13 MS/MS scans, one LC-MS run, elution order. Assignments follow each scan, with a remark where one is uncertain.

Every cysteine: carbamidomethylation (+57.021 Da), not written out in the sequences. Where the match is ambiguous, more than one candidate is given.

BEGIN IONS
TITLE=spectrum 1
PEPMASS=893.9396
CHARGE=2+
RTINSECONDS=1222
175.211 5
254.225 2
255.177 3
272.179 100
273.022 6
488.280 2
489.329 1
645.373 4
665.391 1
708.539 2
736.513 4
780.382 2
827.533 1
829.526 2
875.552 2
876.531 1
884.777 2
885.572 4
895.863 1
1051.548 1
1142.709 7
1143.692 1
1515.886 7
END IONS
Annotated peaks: 780.382: y15++
Sequence: RAPVGPSAPPPDEEDPR (confidence 0.60)

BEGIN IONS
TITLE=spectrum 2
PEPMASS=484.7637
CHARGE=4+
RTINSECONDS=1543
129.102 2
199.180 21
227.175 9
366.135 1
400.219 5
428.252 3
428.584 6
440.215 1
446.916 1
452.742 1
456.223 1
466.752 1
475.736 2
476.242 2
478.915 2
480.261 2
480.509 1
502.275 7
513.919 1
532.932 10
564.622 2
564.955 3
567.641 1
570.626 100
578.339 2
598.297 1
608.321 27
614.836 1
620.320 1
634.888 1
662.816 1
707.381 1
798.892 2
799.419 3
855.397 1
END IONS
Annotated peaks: 129.102: y1-H2O; 199.180: a2; 227.175: b2; 400.219: y7++; 428.252: y4-NH3; 480.261: precursor-H2O++++; 480.509: precursor-NH3++++; 513.919: y13+++; 532.932: y14+++; 570.626: y15+++; 598.297: y10++; 608.321: y16+++; 662.816: y11++; 798.892: y14++
Sequence: IILGSKEVCHPEQANLK (confidence 0.90)
Calculated monoisotopic mass: 1935.0248 Da

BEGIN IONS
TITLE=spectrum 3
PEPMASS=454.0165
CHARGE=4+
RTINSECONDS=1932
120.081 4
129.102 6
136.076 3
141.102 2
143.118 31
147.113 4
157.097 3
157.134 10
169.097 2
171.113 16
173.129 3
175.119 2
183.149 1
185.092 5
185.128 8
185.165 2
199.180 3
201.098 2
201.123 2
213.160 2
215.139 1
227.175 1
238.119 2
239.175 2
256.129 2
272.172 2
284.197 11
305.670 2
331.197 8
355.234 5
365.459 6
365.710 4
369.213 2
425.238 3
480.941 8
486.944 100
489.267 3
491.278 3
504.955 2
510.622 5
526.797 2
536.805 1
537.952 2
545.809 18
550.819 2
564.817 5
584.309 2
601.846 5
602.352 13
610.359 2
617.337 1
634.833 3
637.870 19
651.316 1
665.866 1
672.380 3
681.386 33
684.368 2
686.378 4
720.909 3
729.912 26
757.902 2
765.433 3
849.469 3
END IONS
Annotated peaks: 129.102: y1-H2O; 141.102: AP-CO internal; 143.118: a2; 147.113: y1; 157.097: y3-H2O++; 157.134: LA-CO internal; 169.097: AP internal; 171.113: b2; 185.092: PS internal; 185.128: LA internal; 185.165: VL-CO internal; 199.180: IL-CO internal; 213.160: VL internal; 227.175: IL internal; 238.119: APS-H2O internal; 256.129: APS internal; 284.197: b3; 331.197: y3; 355.234: b4; 369.213: LAPS internal; 425.238: y7++; 486.944: y13+++; 489.267: y8++; 510.622: y14+++; 536.805: y9-H2O++; 545.809: y9++; 602.352: y10++; 610.359: b7; 637.870: y11++; 672.380: y12-H2O++; 681.386: y12++; 720.909: y13-H2O++; 729.912: y13++; 765.433: y14++; 849.469: y7
Sequence: AVLAPSAILQPRQHPSK (confidence 0.99)
Calculated monoisotopic mass: 1812.0370 Da

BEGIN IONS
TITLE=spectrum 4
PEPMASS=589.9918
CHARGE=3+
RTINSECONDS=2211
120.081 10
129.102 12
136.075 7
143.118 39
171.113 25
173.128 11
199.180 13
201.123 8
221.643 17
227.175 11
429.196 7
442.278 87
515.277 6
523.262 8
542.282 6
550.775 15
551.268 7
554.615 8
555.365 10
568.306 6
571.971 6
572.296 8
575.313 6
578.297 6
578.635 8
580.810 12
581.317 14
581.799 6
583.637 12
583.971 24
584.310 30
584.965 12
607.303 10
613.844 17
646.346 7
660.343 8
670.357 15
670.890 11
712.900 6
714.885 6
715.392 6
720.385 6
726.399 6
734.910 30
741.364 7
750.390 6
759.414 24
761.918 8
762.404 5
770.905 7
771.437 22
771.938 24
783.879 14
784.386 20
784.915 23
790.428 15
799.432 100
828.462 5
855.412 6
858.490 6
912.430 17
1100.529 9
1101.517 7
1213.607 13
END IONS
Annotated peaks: 143.118: a2; 171.113: b2; 199.180: LL-CO internal; 221.643: y4++; 227.175: LL internal; 429.196: b4; 442.278: y4; 542.282: b5; 555.365: y5; 607.303: b11++; 613.844: y11++; 726.399: y13-NH3++; 734.910: y13++; 790.428: y14-H2O++; 799.432: y14++; 1100.529: b10; 1213.607: b11
Sequence: AVEEINNKSDLLPGLR (confidence 0.90)
Calculated monoisotopic mass: 1766.9527 Da

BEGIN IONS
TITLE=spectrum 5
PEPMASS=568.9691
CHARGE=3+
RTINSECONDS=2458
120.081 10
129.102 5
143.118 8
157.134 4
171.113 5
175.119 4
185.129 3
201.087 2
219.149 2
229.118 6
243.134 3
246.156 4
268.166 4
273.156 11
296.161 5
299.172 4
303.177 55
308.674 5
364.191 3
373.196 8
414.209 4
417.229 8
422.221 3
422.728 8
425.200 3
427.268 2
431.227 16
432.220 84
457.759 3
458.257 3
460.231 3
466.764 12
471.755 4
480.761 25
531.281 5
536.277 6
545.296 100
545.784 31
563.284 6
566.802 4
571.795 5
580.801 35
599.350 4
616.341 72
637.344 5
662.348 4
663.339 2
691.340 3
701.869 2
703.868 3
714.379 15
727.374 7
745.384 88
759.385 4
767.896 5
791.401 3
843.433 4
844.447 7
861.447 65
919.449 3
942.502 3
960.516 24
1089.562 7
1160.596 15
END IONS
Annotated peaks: 120.081: immonium F; 143.118: a2; 157.134: AI-CO internal; 171.113: b2; 175.119: y1; 185.129: AI internal; 201.087: EA internal; 229.118: VE internal; 243.134: IE internal; 246.156: y2; 273.156: y5++; 299.172: b3; 303.177: y3; 308.674: y6++; 364.191: y7-H2O++; 373.196: y7++; 414.209: y4-H2O; 422.221: b8-H2O++; 422.728: y8++; 427.268: b4; 431.227: b8++; 432.220: y4; 471.755: b9-H2O++; 480.761: b9++; 536.277: b10-H2O++; 571.795: b11-H2O++; 580.801: b11++; 599.350: b6; 616.341: y6; 637.344: b12++; 701.869: b13++; 703.868: y13++; 714.379: b7; 727.374: y7-H2O; 745.384: y7; 759.385: y14-NH3++; 767.896: y14++; 843.433: b8-H2O; 844.447: y8; 861.447: b8; 942.502: b9-H2O; 960.516: b9; 1089.562: b10; 1160.596: b11
Sequence: GLQKTADFVEAIEGAR (confidence 0.99)
Calculated monoisotopic mass: 1703.8842 Da

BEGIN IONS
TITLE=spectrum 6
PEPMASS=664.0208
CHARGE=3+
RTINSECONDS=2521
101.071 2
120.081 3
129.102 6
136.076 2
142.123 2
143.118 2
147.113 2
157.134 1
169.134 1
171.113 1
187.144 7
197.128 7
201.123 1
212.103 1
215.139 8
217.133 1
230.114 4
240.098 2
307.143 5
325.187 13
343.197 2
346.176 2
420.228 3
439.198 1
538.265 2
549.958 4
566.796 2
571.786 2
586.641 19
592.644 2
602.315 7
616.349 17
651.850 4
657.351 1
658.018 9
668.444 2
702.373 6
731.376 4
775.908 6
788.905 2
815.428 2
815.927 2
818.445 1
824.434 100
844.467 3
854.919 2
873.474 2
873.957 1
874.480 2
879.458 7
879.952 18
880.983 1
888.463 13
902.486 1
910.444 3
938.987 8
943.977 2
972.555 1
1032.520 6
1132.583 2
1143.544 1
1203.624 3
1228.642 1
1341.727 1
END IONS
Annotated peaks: 101.071: immonium Q; 120.081: immonium F; 129.102: y1-H2O; 143.118: VA-CO internal; 147.113: y1; 171.113: VA internal; 187.144: a2; 197.128: b2-H2O; 201.123: TV internal; 212.103: TQ-H2O internal; 215.139: b2; 230.114: TQ internal; 307.143: y2; 325.187: b3-H2O; 343.197: b3; 346.176: PFT internal; 420.228: y3; 549.958: y14+++; 566.796: y9++; 592.644: y15+++; 602.315: y10++; 616.349: y5; 651.850: y11++; 658.018: precursor-H2O+++; 702.373: y12++; 731.376: y6; 775.908: y13++; 815.428: y14-H2O++; 815.927: y14-NH3++; 824.434: y14++; 844.467: y7; 879.458: y15-H2O++; 879.952: y15-NH3++; 888.463: y15++; 938.987: y16++; 972.555: y8; 1132.583: y9; 1203.624: y10
Sequence: LTQPFTVACKIDPVLCK (confidence 0.99)
Calculated monoisotopic mass: 1989.0427 Da

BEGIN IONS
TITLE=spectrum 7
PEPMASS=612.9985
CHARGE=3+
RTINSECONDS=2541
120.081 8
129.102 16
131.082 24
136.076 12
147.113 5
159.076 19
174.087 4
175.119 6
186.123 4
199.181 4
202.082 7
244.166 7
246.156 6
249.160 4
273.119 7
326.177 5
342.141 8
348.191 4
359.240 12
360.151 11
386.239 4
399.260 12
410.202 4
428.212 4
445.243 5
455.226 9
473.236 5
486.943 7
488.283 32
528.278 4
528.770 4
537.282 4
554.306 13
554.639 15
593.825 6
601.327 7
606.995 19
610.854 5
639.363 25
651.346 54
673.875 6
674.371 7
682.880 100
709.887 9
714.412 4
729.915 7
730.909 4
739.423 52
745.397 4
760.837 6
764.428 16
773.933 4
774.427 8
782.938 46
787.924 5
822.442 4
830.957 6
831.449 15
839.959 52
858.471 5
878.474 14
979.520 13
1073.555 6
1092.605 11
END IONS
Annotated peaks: 131.082: a2; 136.076: immonium Y; 159.076: b2; 174.087: NS-CO internal; 175.119: y1; 186.123: GK internal; 202.082: NS internal; 246.156: y2; 273.119: b3; 326.177: y5++; 342.141: b4-H2O; 359.240: y3; 360.151: b4; 386.239: LSGK internal; 445.243: a5; 455.226: b5-H2O; 473.236: b5; 488.283: y4; 528.278: b11-H2O++; 528.770: b11-NH3++; 537.282: b11++; 593.825: b12++; 606.995: precursor-H2O+++; 610.854: y10++; 639.363: y11++; 651.346: y5; 673.875: y12-H2O++; 674.371: y12-NH3++; 682.880: y12++; 730.909: y13-NH3++; 739.423: y13++; 764.428: y6; 773.933: y14-H2O++; 774.427: y14-NH3++; 782.938: y14++; 830.957: y15-H2O++; 831.449: y15-NH3++; 839.959: y15++; 858.471: b9; 878.474: y7; 979.520: y8; 1073.555: b11; 1092.605: y9
Sequence: SANSLSGKLTNLYELAR (confidence 0.99)
Calculated monoisotopic mass: 1835.9741 Da

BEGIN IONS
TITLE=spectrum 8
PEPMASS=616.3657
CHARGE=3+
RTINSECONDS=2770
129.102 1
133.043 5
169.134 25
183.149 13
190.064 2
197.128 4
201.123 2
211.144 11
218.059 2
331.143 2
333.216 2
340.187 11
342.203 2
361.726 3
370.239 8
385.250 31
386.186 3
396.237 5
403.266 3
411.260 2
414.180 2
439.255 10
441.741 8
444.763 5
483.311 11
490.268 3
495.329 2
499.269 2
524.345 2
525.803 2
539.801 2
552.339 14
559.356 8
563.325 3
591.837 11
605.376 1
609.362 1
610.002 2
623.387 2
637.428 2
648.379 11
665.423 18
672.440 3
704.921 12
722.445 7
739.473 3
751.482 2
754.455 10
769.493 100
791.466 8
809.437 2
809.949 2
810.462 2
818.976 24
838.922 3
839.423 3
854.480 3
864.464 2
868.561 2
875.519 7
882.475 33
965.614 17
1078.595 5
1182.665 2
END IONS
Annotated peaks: 129.102: y1-H2O; 133.043: immonium C(cam); 169.134: PV-CO internal; 183.149: a2; 190.064: GC-CO internal; 197.128: PV internal; 211.144: b2; 218.059: GC internal; 331.143: LGC internal; 340.187: b3; 342.203: LEV internal; 385.250: y7++; 403.266: y3; 411.260: a4; 414.180: GCPV internal; 439.255: b4; 483.311: y9++; 495.329: PLGVK internal; 524.345: a5; 552.339: b5; 559.356: y5; 563.325: y10++; 591.837: y11++; 623.387: PLGVKQ internal; 637.428: a6; 648.379: y12++; 665.423: b6; 672.440: y6; 704.921: y13++; 722.445: b7; 754.455: y14++; 769.493: y7; 810.462: y15-NH3++; 818.976: y15++; 854.480: a8; 864.464: b8-H2O; 868.561: y8; 875.519: y16++; 882.475: b8; 965.614: y9; 1078.595: b10; 1182.665: y11
Sequence: PLEVLLGCPVPLGVKQK (confidence 0.99)
Calculated monoisotopic mass: 1846.0750 Da

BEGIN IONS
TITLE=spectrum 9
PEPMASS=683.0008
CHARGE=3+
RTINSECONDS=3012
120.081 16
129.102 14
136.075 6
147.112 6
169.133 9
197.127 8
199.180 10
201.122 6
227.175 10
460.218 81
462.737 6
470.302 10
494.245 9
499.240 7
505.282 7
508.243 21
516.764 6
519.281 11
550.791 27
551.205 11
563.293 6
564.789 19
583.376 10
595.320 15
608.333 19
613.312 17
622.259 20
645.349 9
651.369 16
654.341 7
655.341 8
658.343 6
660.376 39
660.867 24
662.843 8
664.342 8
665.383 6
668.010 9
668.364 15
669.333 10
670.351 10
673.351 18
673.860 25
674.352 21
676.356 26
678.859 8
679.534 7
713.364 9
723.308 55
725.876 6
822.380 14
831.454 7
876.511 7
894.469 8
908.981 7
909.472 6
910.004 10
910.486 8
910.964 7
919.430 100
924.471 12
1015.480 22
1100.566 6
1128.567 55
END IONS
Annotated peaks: 120.081: immonium F; 169.133: PV-CO internal; 197.127: PV internal; 201.122: LS internal; 460.218: y8++; 499.240: b8-H2O++; 508.243: b8++; 516.764: y9++; 564.789: b9++; 613.312: b10++; 622.259: y5; 654.341: b11-NH3++; 655.341: b5; 662.843: b11++; 713.364: b12++; 723.308: y6; 822.380: y7; 919.430: y8; 1015.480: b8; 1100.566: a9; 1128.567: b9
Sequence: FGFRFLSCLPVTADTCR (confidence 0.90)
Calculated monoisotopic mass: 2045.9815 Da

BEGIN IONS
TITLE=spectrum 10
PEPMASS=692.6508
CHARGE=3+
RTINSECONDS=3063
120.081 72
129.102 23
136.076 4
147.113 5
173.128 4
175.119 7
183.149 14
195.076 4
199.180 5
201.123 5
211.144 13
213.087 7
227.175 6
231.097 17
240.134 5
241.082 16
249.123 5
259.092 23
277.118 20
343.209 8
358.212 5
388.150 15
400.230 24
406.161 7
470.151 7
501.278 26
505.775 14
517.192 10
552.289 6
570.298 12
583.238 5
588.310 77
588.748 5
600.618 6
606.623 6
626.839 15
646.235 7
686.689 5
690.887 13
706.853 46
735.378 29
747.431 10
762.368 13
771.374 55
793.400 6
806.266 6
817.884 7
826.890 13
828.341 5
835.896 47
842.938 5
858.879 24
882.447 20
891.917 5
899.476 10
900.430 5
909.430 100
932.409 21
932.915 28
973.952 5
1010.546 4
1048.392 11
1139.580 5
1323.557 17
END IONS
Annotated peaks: 120.081: immonium F; 175.119: y1; 231.097: a2; 241.082: b2-H2O; 249.123: EF-CO internal; 259.092: b2; 277.118: EF internal; 343.209: y3; 388.150: b3-H2O; 400.230: y4; 406.161: b3; 501.278: y5; 505.775: y9++; 517.192: b4-H2O; 570.298: y10++; 588.310: y6; 588.748: b9-H2O++; 606.623: y15+++; 626.839: y11++; 646.235: b5-H2O; 706.853: y12++; 735.378: y7; 762.368: y13-H2O++; 771.374: y13++; 806.266: b6-H2O; 826.890: y14-H2O++; 835.896: y14++; 882.447: y8; 900.430: y15-H2O++; 909.430: y15++; 973.952: y16++; 1010.546: y9; 1048.392: b8-H2O; 1139.580: y10; 1323.557: b10-H2O
Sequence: EEFEECLEKFFSTGPAR (confidence 0.99)
Calculated monoisotopic mass: 2074.9306 Da

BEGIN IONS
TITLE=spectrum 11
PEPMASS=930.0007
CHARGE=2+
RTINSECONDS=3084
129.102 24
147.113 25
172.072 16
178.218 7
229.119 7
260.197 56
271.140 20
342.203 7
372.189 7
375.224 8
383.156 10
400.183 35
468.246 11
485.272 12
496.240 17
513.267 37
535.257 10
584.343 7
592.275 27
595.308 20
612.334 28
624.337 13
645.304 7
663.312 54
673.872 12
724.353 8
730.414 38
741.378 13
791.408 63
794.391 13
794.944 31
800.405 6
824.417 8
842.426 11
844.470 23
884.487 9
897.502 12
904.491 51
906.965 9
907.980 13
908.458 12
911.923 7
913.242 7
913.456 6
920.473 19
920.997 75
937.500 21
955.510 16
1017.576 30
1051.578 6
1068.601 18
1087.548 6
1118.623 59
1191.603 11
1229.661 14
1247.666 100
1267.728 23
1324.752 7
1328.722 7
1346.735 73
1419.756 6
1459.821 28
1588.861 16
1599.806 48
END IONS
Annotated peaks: 129.102: y1-H2O; 147.113: y1; 172.072: b2; 229.119: VE internal; 260.197: y2; 271.140: b3; 342.203: VEL internal; 372.189: a4; 375.224: y3; 383.156: b4-NH3; 400.183: b4; 485.272: a5; 496.240: b5-NH3; 513.267: b5; 535.257: y4; 584.343: a6; 592.275: y5; 595.308: b6-NH3; 612.334: b6; 624.337: y11++; 645.304: y6-H2O; 663.312: y6; 673.872: y12++; 724.353: b7-NH3; 730.414: y13++; 741.378: b7; 791.408: y7; 800.405: b15++; 824.417: b8-H2O; 842.426: b8; 844.470: y15++; 904.491: y8; 920.997: precursor-H2O++; 937.500: b9-H2O; 955.510: b9; 1017.576: y9; 1068.601: b10; 1118.623: y10; 1229.661: y11-H2O; 1247.666: y11; 1267.728: b12; 1324.752: b13; 1328.722: y12-H2O; 1346.735: y12; 1459.821: y13; 1588.861: y14; 1599.806: b15
Sequence: GNVELVETLLKAGCDLK (confidence 0.99)
Calculated monoisotopic mass: 1857.9870 Da

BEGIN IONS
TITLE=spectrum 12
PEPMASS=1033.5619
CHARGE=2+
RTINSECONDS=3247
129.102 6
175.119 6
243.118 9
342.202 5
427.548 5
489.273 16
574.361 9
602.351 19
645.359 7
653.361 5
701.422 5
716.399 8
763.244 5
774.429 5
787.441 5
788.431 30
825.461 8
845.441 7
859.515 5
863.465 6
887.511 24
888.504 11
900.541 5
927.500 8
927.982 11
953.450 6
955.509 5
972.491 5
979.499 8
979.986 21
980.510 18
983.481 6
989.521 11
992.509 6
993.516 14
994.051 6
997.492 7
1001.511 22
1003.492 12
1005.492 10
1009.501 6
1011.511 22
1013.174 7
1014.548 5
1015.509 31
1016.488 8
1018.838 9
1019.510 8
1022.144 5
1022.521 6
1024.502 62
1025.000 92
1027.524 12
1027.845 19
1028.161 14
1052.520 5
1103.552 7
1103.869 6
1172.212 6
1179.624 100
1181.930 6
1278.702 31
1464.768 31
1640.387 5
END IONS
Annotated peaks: 129.102: y1-H2O; 342.202: b3; 489.273: b4; 574.361: a5; 602.351: b5; 788.431: b6; 887.511: b7; 927.500: y15++; 1179.624: y10; 1278.702: y11; 1464.768: y12
Sequence: LVEFLWVPDTYIVESKK (confidence 0.90)
Calculated monoisotopic mass: 2065.1136 Da

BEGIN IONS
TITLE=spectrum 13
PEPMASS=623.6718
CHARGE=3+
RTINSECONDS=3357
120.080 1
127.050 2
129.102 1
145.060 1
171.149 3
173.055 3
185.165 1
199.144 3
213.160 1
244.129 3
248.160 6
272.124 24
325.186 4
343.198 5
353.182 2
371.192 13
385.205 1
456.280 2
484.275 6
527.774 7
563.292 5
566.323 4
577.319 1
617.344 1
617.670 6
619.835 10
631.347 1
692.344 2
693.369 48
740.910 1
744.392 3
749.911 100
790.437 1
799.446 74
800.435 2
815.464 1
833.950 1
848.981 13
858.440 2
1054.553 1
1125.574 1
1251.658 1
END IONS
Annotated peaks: 120.080: immonium F; 129.102: y1-H2O; 145.060: a2; 171.149: VV-CO internal; 173.055: b2; 185.165: VL-CO internal; 199.144: VV internal; 213.160: VL internal; 244.129: a3; 248.160: y2; 272.124: b3; 343.198: a4; 353.182: b4-H2O; 371.192: b4; 456.280: a5; 484.275: b5; 527.774: y9++; 563.292: y10++; 566.323: y15+++; 577.319: y5; 617.670: precursor-H2O+++; 619.835: y11++; 631.347: b6; 692.344: y6; 693.369: y12++; 740.910: y13-H2O++; 749.911: y13++; 790.437: y14-H2O++; 799.446: y14++; 815.464: b8; 848.981: y15++; 1125.574: y10
Sequence: GDVVLFLASFKDITDTK (confidence 0.99)
Calculated monoisotopic mass: 1867.9931 Da

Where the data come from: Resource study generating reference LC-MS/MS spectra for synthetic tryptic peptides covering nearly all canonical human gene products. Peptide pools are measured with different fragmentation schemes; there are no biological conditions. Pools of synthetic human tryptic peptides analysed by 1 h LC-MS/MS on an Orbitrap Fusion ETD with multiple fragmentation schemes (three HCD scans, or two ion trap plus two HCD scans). Sample conditions: run type: standard. The fragments were produced by HCD. Sample: chemically synthesised peptides.